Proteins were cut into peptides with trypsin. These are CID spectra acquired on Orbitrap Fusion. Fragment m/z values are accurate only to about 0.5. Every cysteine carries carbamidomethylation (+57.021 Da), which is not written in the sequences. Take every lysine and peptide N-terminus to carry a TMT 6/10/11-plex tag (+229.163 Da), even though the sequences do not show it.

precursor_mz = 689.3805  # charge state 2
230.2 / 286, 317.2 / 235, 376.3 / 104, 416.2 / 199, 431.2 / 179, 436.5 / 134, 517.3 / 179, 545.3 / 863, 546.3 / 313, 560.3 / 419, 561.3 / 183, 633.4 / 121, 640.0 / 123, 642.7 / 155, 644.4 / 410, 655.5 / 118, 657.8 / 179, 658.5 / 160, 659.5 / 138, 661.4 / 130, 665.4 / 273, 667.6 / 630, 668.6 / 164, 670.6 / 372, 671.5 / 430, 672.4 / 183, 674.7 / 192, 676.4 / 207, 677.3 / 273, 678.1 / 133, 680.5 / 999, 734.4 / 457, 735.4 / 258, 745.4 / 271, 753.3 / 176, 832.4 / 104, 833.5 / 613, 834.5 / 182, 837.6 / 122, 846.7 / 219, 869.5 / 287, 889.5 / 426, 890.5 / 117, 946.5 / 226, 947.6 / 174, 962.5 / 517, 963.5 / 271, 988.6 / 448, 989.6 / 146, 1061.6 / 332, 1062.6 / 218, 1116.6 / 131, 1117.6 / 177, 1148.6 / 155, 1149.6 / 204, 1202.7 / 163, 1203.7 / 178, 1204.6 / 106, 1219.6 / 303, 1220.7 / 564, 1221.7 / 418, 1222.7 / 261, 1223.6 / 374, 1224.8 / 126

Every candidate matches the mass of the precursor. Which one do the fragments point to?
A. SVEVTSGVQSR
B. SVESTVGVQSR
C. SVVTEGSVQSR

Best fit: A
Totals of matched b and y ions: 15 for A, 12 for B and 10 for C.

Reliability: confident
What each peak is:
680.5: prec-H2O++
545.3: b3
833.5: y8
962.5: y9
734.4: y7
988.6: b8
889.5: b7
644.4: b4
1061.6: y10
745.4: b5
963.5: y9 13C
735.4: y7 13C
317.2: b1 or y6++
1062.6: y10 13C
416.2: b2
834.5: y8 13C
517.3: a3
1203.7: b10
989.6: b8 13C
1116.6: b9
633.4: y6
890.5: b7 13C
1204.6: b10 13C
832.4: b6